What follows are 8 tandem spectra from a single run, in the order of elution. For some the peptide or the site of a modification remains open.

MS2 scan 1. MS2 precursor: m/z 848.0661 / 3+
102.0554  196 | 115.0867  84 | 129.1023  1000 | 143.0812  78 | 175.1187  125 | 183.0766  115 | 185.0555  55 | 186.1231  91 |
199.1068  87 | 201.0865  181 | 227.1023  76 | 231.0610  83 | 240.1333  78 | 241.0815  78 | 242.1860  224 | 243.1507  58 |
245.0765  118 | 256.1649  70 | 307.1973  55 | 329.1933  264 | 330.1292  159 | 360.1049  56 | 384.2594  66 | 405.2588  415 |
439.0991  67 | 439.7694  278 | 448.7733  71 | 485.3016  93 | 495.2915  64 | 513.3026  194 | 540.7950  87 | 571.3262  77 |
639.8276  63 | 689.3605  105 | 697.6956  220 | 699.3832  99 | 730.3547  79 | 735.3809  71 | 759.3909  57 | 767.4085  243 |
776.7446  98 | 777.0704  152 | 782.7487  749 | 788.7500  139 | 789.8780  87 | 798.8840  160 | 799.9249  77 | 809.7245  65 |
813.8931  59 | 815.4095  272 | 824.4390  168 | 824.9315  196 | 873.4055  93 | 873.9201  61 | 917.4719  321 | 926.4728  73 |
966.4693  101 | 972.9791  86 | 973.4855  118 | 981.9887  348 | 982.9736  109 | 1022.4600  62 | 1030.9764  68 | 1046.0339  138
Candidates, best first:
#1 AALKEWNGVVS(ph)ESDS(ph)PVKRPGR (confidence 70%)
#2 AALKEWNGVVSES(ph)DS(ph)PVKRPGR (confidence 20%)
#3 AALKEWNGVVS(ph)ES(ph)DSPVKRPGR (confidence 10%)
The peaks do not settle the modification site.
Precursor neutral mass: 2541.176 Da
Ions assigned for the first candidate:
102.0554  196 <imm E> | 115.0867  84 <a2+> | 129.1023  1000 <?> | 143.0812  78 <b2+> | 175.1187  125 <y1+> | 183.0766  115 <?> | 185.0555  55 <?> | 186.1231  91 <?> |
199.1068  87 <?> | 201.0865  181 <?> | 227.1023  76 <?> | 231.0610  83 <?> | 240.1333  78 <?> | 241.0815  78 <?> | 242.1860  224 <?> | 243.1507  58 <y4++> |
245.0765  118 <?> | 256.1649  70 <b3+> | 307.1973  55 <y5++> | 329.1933  264 <y3+> | 330.1292  159 <?> | 360.1049  56 <?> | 384.2594  66 <b4+> | 405.2588  415 <y7++> |
439.0991  67 <?> | 439.7694  278 <y8-H3PO4++> | 448.7733  71 <?> | 485.3016  93 <?> | 495.2915  64 <b5-H2O+> | 513.3026  194 <b5+> | 540.7950  87 <y10-H3PO4++> | 571.3262  77 <?> |
639.8276  63 <?> | 689.3605  105 <?> | 697.6956  220 <?> | 699.3832  99 <b6+> | 730.3547  79 <?> | 735.3809  71 <?> | 759.3909  57 <?> | 767.4085  243 <?> |
776.7446  98 <?> | 777.0704  152 <?> | 782.7487  749 <?> | 788.7500  139 <?> | 789.8780  87 <?> | 798.8840  160 <?> | 799.9249  77 <?> | 809.7245  65 <?> |
813.8931  59 <?> | 815.4095  272 <prec-H3PO4+++> | 824.4390  168 <?> | 824.9315  196 <?> | 873.4055  93 <?> | 873.9201  61 <?> | 917.4719  321 <?> | 926.4728  73 <?> |
966.4693  101 <?> | 972.9791  86 <?> | 973.4855  118 <?> | 981.9887  348 <?> | 982.9736  109 <?> | 1022.4600  62 <?> | 1030.9764  68 <y18-H3PO4++> | 1046.0339  138 <?>

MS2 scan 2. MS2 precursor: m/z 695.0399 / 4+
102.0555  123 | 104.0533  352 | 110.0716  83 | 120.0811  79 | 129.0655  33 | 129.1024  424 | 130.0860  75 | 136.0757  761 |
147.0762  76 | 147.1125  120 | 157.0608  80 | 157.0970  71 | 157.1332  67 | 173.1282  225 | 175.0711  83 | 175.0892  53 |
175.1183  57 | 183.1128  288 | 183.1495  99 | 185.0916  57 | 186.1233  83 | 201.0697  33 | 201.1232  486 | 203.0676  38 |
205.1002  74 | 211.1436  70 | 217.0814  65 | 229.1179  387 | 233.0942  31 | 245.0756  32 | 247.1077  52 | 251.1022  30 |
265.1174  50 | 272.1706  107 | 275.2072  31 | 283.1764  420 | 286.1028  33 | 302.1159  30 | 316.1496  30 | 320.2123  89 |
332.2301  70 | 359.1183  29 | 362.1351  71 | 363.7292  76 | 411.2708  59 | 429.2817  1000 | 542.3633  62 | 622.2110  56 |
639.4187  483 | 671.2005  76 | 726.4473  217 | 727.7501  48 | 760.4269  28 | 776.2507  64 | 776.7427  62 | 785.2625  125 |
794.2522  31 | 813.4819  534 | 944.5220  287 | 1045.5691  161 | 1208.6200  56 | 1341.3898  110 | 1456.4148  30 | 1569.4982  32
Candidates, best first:
#1 LDSSEMDHS(ph)ENEDYTMSSPLPGKK (confidence 50%)
#2 LDSS(ph)EMDHSENEDYTMSSPLPGKK (confidence 50%)
The peaks do not settle the modification site.
Precursor neutral mass: 2776.130 Da
Ions assigned for the first candidate:
102.0555  123 <imm E> | 104.0533  352 <imm M> | 110.0716  83 <imm H> | 120.0811  79 <?> | 129.0655  33 <?> | 129.1024  424 <y1-H2O+> | 130.0860  75 <y1-NH3+> | 136.0757  761 <imm Y> |
147.0762  76 <internal SS-CO> | 147.1125  120 <y1+> | 157.0608  80 <internal SS-H2O> | 157.0970  71 <internal SP-CO> | 157.1332  67 <?> | 173.1282  225 <?> | 175.0711  83 <internal SS> | 175.0892  53 <?> |
175.1183  57 <?> | 183.1128  288 <?> | 183.1495  99 <internal PL-CO> | 185.0916  57 <internal SP> | 186.1233  83 <internal GK> | 201.0697  33 <?> | 201.1232  486 <a2+> | 203.0676  38 <internal DS> |
205.1002  74 <internal TM-CO> | 211.1436  70 <internal PL> | 217.0814  65 <internal SE> | 229.1179  387 <b2+> | 233.0942  31 <internal TM> | 245.0756  32 <internal ED> | 247.1077  52 <internal YT-H2O> | 251.1022  30 <?> |
265.1174  50 <internal YT> | 272.1706  107 <?> | 275.2072  31 <y2+> | 283.1764  420 <internal PGK> | 286.1028  33 <?> | 302.1159  30 <?> | 316.1496  30 <b3+> | 320.2123  89 <y6++> |
332.2301  70 <y3+> | 359.1183  29 <internal NED> | 362.1351  71 <?> | 363.7292  76 <y7++> | 411.2708  59 <y4-H2O+> | 429.2817  1000 <y4+> | 542.3633  62 <y5+> | 622.2110  56 <?> |
639.4187  483 <y6+> | 671.2005  76 <?> | 726.4473  217 <y7+> | 727.7501  48 <?> | 760.4269  28 <?> | 776.2507  64 <b13-H2O++> | 776.7427  62 <b13-NH3++> | 785.2625  125 <b13++> |
794.2522  31 <?> | 813.4819  534 <y8+> | 944.5220  287 <y9+> | 1045.5691  161 <y10+> | 1208.6200  56 <?> | 1341.3898  110 <?> | 1456.4148  30 <?> | 1569.4982  32 <b13+>

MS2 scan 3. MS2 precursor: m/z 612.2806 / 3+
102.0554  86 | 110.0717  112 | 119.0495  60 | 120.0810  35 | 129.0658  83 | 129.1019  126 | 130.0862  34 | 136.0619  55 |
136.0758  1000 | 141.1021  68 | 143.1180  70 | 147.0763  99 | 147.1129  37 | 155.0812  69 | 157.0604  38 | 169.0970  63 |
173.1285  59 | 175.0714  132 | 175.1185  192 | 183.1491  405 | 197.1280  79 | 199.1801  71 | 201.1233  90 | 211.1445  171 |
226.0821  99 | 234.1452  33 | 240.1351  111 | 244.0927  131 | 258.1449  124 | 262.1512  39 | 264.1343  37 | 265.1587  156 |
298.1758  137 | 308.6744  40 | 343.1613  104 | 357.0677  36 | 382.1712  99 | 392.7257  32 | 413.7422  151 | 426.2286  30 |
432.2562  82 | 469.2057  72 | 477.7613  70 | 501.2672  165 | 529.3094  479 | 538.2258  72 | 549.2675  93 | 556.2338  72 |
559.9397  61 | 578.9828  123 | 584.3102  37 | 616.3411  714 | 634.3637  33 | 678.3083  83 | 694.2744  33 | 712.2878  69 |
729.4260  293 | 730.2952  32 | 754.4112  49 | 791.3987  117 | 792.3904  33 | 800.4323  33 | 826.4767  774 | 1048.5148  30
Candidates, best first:
#1 SSSVGSS(ph)SSYPISPAVSR (confidence 20%)
#2 SSSVGSSS(ph)SYPISPAVSR (confidence 15%)
#3 SSSVGS(ph)SSSYPISPAVSR (confidence 15%)
#4 SSS(ph)VGSSSSYPISPAVSR (confidence 15%)
#5 something unlisted (confidence 35%)
The peaks do not settle the modification site.
Precursor neutral mass: 1833.820 Da
Ions assigned for the first candidate:
102.0554  86 <?> | 110.0717  112 <?> | 119.0495  60 <?> | 120.0810  35 <?> | 129.0658  83 <?> | 129.1019  126 <?> | 130.0862  34 <?> | 136.0619  55 <?> |
136.0758  1000 <imm Y> | 141.1021  68 <internal PA-CO> | 143.1180  70 <?> | 147.0763  99 <a2+> | 147.1129  37 <?> | 155.0812  69 <?> | 157.0604  38 <b2-H2O+> | 169.0970  63 <internal PA> |
173.1285  59 <internal IS-CO> | 175.0714  132 <b2+> | 175.1185  192 <y1+> | 183.1491  405 <internal PI-CO> | 197.1280  79 <?> | 199.1801  71 <?> | 201.1233  90 <internal IS> | 211.1445  171 <internal PI> |
226.0821  99 <?> | 234.1452  33 <?> | 240.1351  111 <internal AVS-H2O> | 244.0927  131 <b3-H2O+> | 258.1449  124 <internal AVS> | 262.1512  39 <y2+> | 264.1343  37 <?> | 265.1587  156 <y5++> |
298.1758  137 <internal PIS> | 308.6744  40 <y6++> | 343.1613  104 <b4-H2O+> | 357.0677  36 <?> | 382.1712  99 <?> | 392.7257  32 <?> | 413.7422  151 <y8++> | 426.2286  30 <?> |
432.2562  82 <y4+> | 469.2057  72 <?> | 477.7613  70 <?> | 501.2672  165 <?> | 529.3094  479 <y5+> | 538.2258  72 <?> | 549.2675  93 <?> | 556.2338  72 <?> |
559.9397  61 <?> | 578.9828  123 <?> | 584.3102  37 <?> | 616.3411  714 <y6+> | 634.3637  33 <?> | 678.3083  83 <?> | 694.2744  33 <?> | 712.2878  69 <?> |
729.4260  293 <y7+> | 730.2952  32 <?> | 754.4112  49 <?> | 791.3987  117 <?> | 792.3904  33 <?> | 800.4323  33 <?> | 826.4767  774 <y8+> | 1048.5148  30 <?>

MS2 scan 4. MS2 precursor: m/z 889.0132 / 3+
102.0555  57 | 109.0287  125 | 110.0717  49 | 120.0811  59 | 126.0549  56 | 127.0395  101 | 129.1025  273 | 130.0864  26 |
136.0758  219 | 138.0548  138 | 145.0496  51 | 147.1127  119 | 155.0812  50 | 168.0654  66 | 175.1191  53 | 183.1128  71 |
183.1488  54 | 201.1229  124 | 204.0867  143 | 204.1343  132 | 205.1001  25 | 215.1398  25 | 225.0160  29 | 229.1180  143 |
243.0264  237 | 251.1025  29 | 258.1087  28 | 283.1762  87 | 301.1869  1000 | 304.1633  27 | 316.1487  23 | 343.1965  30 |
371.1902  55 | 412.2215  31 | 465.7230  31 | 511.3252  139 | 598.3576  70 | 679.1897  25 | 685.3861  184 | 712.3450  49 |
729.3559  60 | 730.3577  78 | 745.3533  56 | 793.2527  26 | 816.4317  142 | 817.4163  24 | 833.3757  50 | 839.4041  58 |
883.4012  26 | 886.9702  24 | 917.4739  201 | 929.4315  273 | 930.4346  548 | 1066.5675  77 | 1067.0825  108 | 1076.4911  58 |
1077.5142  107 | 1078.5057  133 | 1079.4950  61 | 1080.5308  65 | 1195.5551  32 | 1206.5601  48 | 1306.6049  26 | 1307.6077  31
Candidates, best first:
#1 LDSSEM(ox)DHS(ph)ENEDYTMSSPLPGK (confidence 50%)
#2 LDSS(ph)EM(ox)DHSENEDYTMSSPLPGK (confidence 40%)
#3 LDS(ph)SEM(ox)DHSENEDYTMSSPLPGK (confidence 5%)
The peaks do not settle the modification site.
Precursor neutral mass: 2664.018 Da
Ions assigned for the first candidate:
102.0555  57 <imm E> | 109.0287  125 <?> | 110.0717  49 <imm H> | 120.0811  59 <?> | 126.0549  56 <?> | 127.0395  101 <?> | 129.1025  273 <y1-H2O+> | 130.0864  26 <y1-NH3+> |
136.0758  219 <imm Y> | 138.0548  138 <?> | 145.0496  51 <?> | 147.1127  119 <y1+> | 155.0812  50 <internal PG> | 168.0654  66 <?> | 175.1191  53 <?> | 183.1128  71 <?> |
183.1488  54 <?> | 201.1229  124 <a2+> | 204.0867  143 <?> | 204.1343  132 <y2+> | 205.1001  25 <?> | 215.1398  25 <?> | 225.0160  29 <?> | 229.1180  143 <b2+> |
243.0264  237 <?> | 251.1025  29 <?> | 258.1087  28 <?> | 283.1762  87 <y3-H2O+> | 301.1869  1000 <y3+> | 304.1633  27 <?> | 316.1487  23 <b3+> | 343.1965  30 <y7++> |
371.1902  55 <?> | 412.2215  31 <?> | 465.7230  31 <?> | 511.3252  139 <y5+> | 598.3576  70 <y6+> | 679.1897  25 <?> | 685.3861  184 <y7+> | 712.3450  49 <?> |
729.3559  60 <?> | 730.3577  78 <?> | 745.3533  56 <?> | 793.2527  26 <b13++> | 816.4317  142 <y8+> | 817.4163  24 <?> | 833.3757  50 <?> | 839.4041  58 <?> |
883.4012  26 <?> | 886.9702  24 <?> | 917.4739  201 <y9+> | 929.4315  273 <?> | 930.4346  548 <?> | 1066.5675  77 <?> | 1067.0825  108 <?> | 1076.4911  58 <?> |
1077.5142  107 <?> | 1078.5057  133 <?> | 1079.4950  61 <?> | 1080.5308  65 <y10+> | 1195.5551  32 <y11+> | 1206.5601  48 <?> | 1306.6049  26 <y12-H2O+> | 1307.6077  31 <y12-H2O+ isotope>

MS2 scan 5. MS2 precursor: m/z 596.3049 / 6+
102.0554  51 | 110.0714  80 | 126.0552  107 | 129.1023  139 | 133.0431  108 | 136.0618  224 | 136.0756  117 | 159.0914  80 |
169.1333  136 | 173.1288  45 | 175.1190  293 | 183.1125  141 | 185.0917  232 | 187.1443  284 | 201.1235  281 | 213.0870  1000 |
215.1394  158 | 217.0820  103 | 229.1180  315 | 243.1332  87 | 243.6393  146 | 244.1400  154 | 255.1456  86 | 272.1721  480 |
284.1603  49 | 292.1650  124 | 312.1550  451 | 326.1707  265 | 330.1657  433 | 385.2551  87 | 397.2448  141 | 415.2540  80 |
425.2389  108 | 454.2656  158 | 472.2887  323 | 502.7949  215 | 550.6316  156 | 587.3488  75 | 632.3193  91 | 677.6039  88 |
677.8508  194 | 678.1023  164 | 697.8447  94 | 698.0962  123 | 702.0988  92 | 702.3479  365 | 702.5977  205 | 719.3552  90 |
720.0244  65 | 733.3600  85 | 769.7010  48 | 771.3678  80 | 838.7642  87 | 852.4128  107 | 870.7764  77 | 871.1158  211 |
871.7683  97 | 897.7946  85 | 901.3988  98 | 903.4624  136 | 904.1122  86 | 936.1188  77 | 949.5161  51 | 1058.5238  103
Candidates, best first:
#1 LDTIPDIPPPRPPKPHPAHDRS(ph)PVETC(cam)SIPR (confidence 90%)
Calculated mass: 3571.7759 Da | Backbone bonds with an ion: 10 of 30 | Precursor neutral mass: 3571.786 Da
Ions assigned:
102.0554  51 <imm E> | 110.0714  80 <imm H> | 126.0552  107 <?> | 129.1023  139 <?> | 133.0431  108 <imm C(cam)> | 136.0618  224 <?> | 136.0756  117 <?> | 159.0914  80 <?> |
169.1333  136 <?> | 173.1288  45 <?> | 175.1190  293 <y1+> | 183.1125  141 <?> | 185.0917  232 <?> | 187.1443  284 <?> | 201.1235  281 <a2+> | 213.0870  1000 <?> |
215.1394  158 <?> | 217.0820  103 <?> | 229.1180  315 <b2+> | 243.1332  87 <?> | 243.6393  146 <?> | 244.1400  154 <?> | 255.1456  86 <y2-NH3+> | 272.1721  480 <y2+> |
284.1603  49 <?> | 292.1650  124 <internal PPP> | 312.1550  451 <b3-H2O+> | 326.1707  265 <internal IPD> | 330.1657  433 <b3+> | 385.2551  87 <y3+> | 397.2448  141 <?> | 415.2540  80 <?> |
425.2389  108 <b4-H2O+> | 454.2656  158 <?> | 472.2887  323 <y4+> | 502.7949  215 <?> | 550.6316  156 <?> | 587.3488  75 <?> | 632.3193  91 <y5+> | 677.6039  88 <?> |
677.8508  194 <?> | 678.1023  164 <?> | 697.8447  94 <?> | 698.0962  123 <?> | 702.0988  92 <?> | 702.3479  365 <?> | 702.5977  205 <?> | 719.3552  90 <?> |
720.0244  65 <?> | 733.3600  85 <y6+> | 769.7010  48 <?> | 771.3678  80 <?> | 838.7642  87 <?> | 852.4128  107 <y15-H3PO4++> | 870.7764  77 <?> | 871.1158  211 <?> |
871.7683  97 <?> | 897.7946  85 <?> | 901.3988  98 <y15++> | 903.4624  136 <?> | 904.1122  86 <?> | 936.1188  77 <?> | 949.5161  51 <?> | 1058.5238  103 <y9+>

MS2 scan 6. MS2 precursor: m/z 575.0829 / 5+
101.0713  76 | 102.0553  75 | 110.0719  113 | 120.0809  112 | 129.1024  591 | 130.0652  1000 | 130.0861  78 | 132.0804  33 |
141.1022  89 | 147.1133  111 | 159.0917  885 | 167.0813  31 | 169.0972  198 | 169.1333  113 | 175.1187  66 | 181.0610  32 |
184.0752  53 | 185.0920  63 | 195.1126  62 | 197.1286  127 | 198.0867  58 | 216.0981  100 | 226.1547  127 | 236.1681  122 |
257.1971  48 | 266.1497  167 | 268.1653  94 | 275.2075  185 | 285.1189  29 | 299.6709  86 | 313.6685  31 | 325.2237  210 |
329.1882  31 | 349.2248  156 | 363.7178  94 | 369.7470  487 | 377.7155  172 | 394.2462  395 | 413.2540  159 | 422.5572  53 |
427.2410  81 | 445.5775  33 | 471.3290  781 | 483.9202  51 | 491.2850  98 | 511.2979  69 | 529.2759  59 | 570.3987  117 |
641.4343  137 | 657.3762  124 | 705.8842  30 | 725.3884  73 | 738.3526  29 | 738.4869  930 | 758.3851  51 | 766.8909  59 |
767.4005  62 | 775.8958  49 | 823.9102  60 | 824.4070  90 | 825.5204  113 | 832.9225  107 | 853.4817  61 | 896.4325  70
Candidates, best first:
#1 KPPAPPS(ph)PVQSQS(ph)PSTNWSPAVPVKK (confidence 35%)
#2 KPPAPPS(ph)PVQSQSPS(ph)TNWSPAVPVKK (confidence 30%)
#3 KPPAPPS(ph)PVQSQSPST(ph)NWSPAVPVKK (confidence 20%)
#4 KPPAPPS(ph)PVQS(ph)QSPSTNWSPAVPVKK (confidence 10%)
The peaks do not settle the modification site.
Precursor neutral mass: 2870.378 Da
Ions assigned for the first candidate:
101.0713  76 <imm Q> | 102.0553  75 <?> | 110.0719  113 <?> | 120.0809  112 <?> | 129.1024  591 <y1-H2O+> | 130.0652  1000 <?> | 130.0861  78 <y1-NH3+> | 132.0804  33 <?> |
141.1022  89 <internal PA-CO> | 147.1133  111 <y1+> | 159.0917  885 <imm W> | 167.0813  31 <internal PS-H2O> | 169.0972  198 <internal PA> | 169.1333  113 <internal PV-CO> | 175.1187  66 <?> | 181.0610  32 <?> |
184.0752  53 <?> | 185.0920  63 <internal PS> | 195.1126  62 <internal PP> | 197.1286  127 <internal PV> | 198.0867  58 <internal QS-H2O> | 216.0981  100 <internal QS> | 226.1547  127 <b2+> | 236.1681  122 <y4++> |
257.1971  48 <y2-H2O+> | 266.1497  167 <internal PPA> | 268.1653  94 <internal PAV> | 275.2075  185 <y2+> | 285.1189  29 <?> | 299.6709  86 <?> | 313.6685  31 <?> | 325.2237  210 <internal PVK> |
329.1882  31 <b7-H3PO4++> | 349.2248  156 <?> | 363.7178  94 <?> | 369.7470  487 <y7++> | 377.7155  172 <b8-H3PO4++> | 394.2462  395 <b4+> | 413.2540  159 <?> | 422.5572  53 <?> |
427.2410  81 <?> | 445.5775  33 <?> | 471.3290  781 <y4+> | 483.9202  51 <?> | 491.2850  98 <b10-H3PO4++> | 511.2979  69 <?> | 529.2759  59 <?> | 570.3987  117 <y5+> |
641.4343  137 <y6+> | 657.3762  124 <?> | 705.8842  30 <y13++> | 725.3884  73 <?> | 738.3526  29 <?> | 738.4869  930 <y7+> | 758.3851  51 <?> | 766.8909  59 <?> |
767.4005  62 <?> | 775.8958  49 <?> | 823.9102  60 <?> | 824.4070  90 <?> | 825.5204  113 <y8+> | 832.9225  107 <?> | 853.4817  61 <?> | 896.4325  70 <?>

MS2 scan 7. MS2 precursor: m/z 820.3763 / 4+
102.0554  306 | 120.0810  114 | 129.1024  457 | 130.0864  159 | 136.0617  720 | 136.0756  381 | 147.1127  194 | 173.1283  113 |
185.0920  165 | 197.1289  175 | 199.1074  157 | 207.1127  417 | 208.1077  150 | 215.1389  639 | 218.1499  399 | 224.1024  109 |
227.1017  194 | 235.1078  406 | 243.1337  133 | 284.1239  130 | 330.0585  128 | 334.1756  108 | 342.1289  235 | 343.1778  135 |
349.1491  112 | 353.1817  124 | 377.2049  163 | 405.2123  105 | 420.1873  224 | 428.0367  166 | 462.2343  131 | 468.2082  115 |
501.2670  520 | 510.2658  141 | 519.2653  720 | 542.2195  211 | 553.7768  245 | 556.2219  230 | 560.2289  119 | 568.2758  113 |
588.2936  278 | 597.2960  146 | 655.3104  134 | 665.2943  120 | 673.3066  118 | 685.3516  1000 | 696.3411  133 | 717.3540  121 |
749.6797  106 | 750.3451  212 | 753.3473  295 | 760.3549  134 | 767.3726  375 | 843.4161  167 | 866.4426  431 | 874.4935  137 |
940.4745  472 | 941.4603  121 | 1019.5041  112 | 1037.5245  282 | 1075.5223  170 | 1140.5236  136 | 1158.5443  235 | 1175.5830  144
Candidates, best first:
#1 AYLGYQAVPSGSSGSLSTSSSSS(ph)PPGTPSPADAK (confidence 80%)
#2 something unlisted (confidence 20%)
Precursor neutral mass: 3277.476 Da
Ions assigned:
102.0554  306 <?> | 120.0810  114 <?> | 129.1024  457 <y1-H2O+> | 130.0864  159 <y1-NH3+> | 136.0617  720 <?> | 136.0756  381 <imm Y> | 147.1127  194 <y1+> | 173.1283  113 <?> |
185.0920  165 <internal PS> | 197.1289  175 <internal VP> | 199.1074  157 <internal TP> | 207.1127  417 <a2+> | 208.1077  150 <?> | 215.1389  639 <?> | 218.1499  399 <y2+> | 224.1024  109 <?> |
227.1017  194 <?> | 235.1078  406 <b2+> | 243.1337  133 <?> | 284.1239  130 <internal PAD> | 330.0585  128 <?> | 334.1756  108 <y7-H2O++> | 342.1289  235 <?> | 343.1778  135 <y7++> |
349.1491  112 <internal GYQ> | 353.1817  124 <internal PPGT> | 377.2049  163 <?> | 405.2123  105 <b4+> | 420.1873  224 <internal GYQA> | 428.0367  166 <?> | 462.2343  131 <internal LGYQ> | 468.2082  115 <internal PSPAD> |
501.2670  520 <y5+> | 510.2658  141 <y11-H2O++> | 519.2653  720 <y11++> | 542.2195  211 <?> | 553.7768  245 <y12-H3PO4++> | 556.2219  230 <?> | 560.2289  119 <?> | 568.2758  113 <b5+> |
588.2936  278 <y6+> | 597.2960  146 <y13-H3PO4++> | 655.3104  134 <?> | 665.2943  120 <?> | 673.3066  118 <?> | 685.3516  1000 <y7+> | 696.3411  133 <b6+> | 717.3540  121 <?> |
749.6797  106 <?> | 750.3451  212 <b7-NH3+> | 753.3473  295 <?> | 760.3549  134 <?> | 767.3726  375 <b7+> | 843.4161  167 <y9+> | 866.4426  431 <b8+> | 874.4935  137 <?> |
940.4745  472 <y10+> | 941.4603  121 <?> | 1019.5041  112 <?> | 1037.5245  282 <y11+> | 1075.5223  170 <?> | 1140.5236  136 <?> | 1158.5443  235 <?> | 1175.5830  144 <?>

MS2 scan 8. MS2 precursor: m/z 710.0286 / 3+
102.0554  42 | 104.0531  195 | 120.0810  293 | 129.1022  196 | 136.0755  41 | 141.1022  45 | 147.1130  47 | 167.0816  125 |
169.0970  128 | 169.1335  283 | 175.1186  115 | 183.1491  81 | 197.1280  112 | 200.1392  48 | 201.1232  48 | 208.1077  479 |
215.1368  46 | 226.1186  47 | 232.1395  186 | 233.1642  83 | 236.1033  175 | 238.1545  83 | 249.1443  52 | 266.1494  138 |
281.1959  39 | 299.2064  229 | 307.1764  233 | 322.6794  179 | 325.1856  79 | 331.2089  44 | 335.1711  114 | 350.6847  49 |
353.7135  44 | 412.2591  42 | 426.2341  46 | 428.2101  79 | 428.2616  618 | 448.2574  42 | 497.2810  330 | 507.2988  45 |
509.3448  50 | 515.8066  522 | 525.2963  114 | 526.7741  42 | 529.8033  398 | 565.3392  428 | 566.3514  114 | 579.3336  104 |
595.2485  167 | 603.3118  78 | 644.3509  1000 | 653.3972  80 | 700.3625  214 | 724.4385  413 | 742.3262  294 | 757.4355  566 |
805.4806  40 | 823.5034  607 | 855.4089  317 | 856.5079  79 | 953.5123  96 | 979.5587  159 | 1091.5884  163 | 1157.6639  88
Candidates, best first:
#1 KGLPLGSAVSS(ph)PVLFS(ph)PVGR (confidence 75%)
#2 KGLPLGSAVS(ph)SPVLFS(ph)PVGR (confidence 25%)
The peaks do not settle the modification site.
Precursor neutral mass: 2127.064 Da
Ions assigned for the first candidate:
102.0554  42 <?> | 104.0531  195 <?> | 120.0810  293 <imm F> | 129.1022  196 <?> | 136.0755  41 <?> | 141.1022  45 <b3-H2O++> | 147.1130  47 <?> | 167.0816  125 <?> |
169.0970  128 <b2-NH3+> | 169.1335  283 <internal PV-CO> | 175.1186  115 <y1+> | 183.1491  81 <?> | 197.1280  112 <internal PV> | 200.1392  48 <?> | 201.1232  48 <?> | 208.1077  479 <?> |
215.1368  46 <?> | 226.1186  47 <?> | 232.1395  186 <y2+> | 233.1642  83 <?> | 236.1033  175 <?> | 238.1545  83 <?> | 249.1443  52 <y5-H3PO4++> | 266.1494  138 <?> |
281.1959  39 <b3-H2O+> | 299.2064  229 <b3+> | 307.1764  233 <?> | 322.6794  179 <y6-H3PO4++> | 325.1856  79 <?> | 331.2089  44 <y3+> | 335.1711  114 <?> | 350.6847  49 <?> |
353.7135  44 <b8-H2O++> | 412.2591  42 <b9++> | 426.2341  46 <internal PLGSA> | 428.2101  79 <y7++> | 428.2616  618 <y4+> | 448.2574  42 <?> | 497.2810  330 <y5-H3PO4+> | 507.2988  45 <?> |
509.3448  50 <b5+> | 515.8066  522 <?> | 525.2963  114 <?> | 526.7741  42 <?> | 529.8033  398 <?> | 565.3392  428 <?> | 566.3514  114 <?> | 579.3336  104 <?> |
595.2485  167 <?> | 603.3118  78 <?> | 644.3509  1000 <y6-H3PO4+> | 653.3972  80 <b7+> | 700.3625  214 <?> | 724.4385  413 <b8+> | 742.3262  294 <y6+> | 757.4355  566 <y7-H3PO4+> |
805.4806  40 <?> | 823.5034  607 <b9+> | 855.4089  317 <y7+> | 856.5079  79 <y8-H3PO4+> | 953.5123  96 <?> | 979.5587  159 <b11-H3PO4+> | 1091.5884  163 <?> | 1157.6639  88 <?>

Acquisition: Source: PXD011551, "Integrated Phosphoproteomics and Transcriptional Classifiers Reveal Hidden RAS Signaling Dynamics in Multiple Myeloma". Origin (species): Homo sapiens. Sample conditions: health: multiple myeloma; strain: AMO-1; extract: phosphopeptide enrichment (Fe3+-IMAC). Peptides were produced with trypsin as the protease. Fragmentation by HCD; spectra measured on Q Exactive Plus.